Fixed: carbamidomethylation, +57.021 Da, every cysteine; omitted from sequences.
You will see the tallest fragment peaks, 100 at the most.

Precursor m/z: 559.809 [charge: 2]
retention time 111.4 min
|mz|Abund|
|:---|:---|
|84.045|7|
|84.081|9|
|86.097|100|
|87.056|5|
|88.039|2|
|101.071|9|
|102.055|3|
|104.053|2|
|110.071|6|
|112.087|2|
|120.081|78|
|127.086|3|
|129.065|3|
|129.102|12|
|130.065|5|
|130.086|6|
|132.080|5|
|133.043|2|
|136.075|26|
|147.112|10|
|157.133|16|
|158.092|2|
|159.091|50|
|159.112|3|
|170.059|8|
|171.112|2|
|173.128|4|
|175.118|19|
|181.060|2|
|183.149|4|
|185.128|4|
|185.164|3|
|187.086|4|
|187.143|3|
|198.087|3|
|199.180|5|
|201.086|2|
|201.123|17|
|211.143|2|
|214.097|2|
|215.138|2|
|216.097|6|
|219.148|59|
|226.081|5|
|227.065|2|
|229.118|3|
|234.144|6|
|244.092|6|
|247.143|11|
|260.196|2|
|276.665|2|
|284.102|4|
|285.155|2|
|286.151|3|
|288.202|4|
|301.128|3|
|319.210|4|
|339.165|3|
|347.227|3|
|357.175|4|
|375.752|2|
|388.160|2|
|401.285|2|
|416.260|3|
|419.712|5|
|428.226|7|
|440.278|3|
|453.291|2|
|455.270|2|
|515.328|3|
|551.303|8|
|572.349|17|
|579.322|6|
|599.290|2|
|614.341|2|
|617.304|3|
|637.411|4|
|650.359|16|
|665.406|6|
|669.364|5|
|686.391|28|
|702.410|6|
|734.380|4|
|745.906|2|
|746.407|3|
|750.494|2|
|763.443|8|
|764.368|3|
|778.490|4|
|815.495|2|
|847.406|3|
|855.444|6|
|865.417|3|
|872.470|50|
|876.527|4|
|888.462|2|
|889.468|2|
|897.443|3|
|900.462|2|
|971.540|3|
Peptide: FVWNGNLLR
Reliability: 99%
Formula: C53H79N15O12
Calculated monoisotopic mass: 1117.6033 Da
Explained intensity: 56%
Cleavages seen: 8 of 8
Protein match: SAC1 like phosphatidylinositide phosphatase a (SACM1L, A0A671VH13)
Protein's organism: Sparus aurata
Observed mass: 1117.603 Da
Order not shown by the fragments: none
Annotation: 86.097 -> imm L/I | 87.056 -> imm N | 112.087 -> imm R-NH3 | 120.081 -> imm F | 158.092 -> y(1)-NH3 | 159.091 -> imm W | 175.118 -> y(1) | 219.148 -> a(2) | 247.143 -> b(2) | 285.155 -> GNL internal | 286.151 -> VW internal | 288.202 -> y(2) | 301.128 -> WN internal | 401.285 -> y(3) | 428.226 -> y(7)-NH3²⁺ | 515.328 -> y(4) | 572.349 -> y(5) | 669.364 -> y(6)-NH3 | 686.391 -> y(6) | 855.444 -> y(7)-NH3 | 872.470 -> y(7) | 971.540 -> y(8)
Another precursor seems to contribute: ALNRPILYSNWLSK, charge 3, m/z 558.98; its peaks: 147.112 -> y(1) | 185.128 -> b(2) | 234.144 -> y(2) | 347.227 -> y(3) | 455.270 -> b(4) | 665.406 -> b(6) | 734.380 -> y(6) | 778.490 -> b(7) | 897.443 -> y(7)

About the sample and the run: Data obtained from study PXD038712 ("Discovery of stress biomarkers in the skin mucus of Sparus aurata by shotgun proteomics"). This one is from Sparus aurata. Experimental condition: material: skin mucus; treatment: hypoxia. Digestion protease: trypsin. The instrument in this experiment was Q Exactive.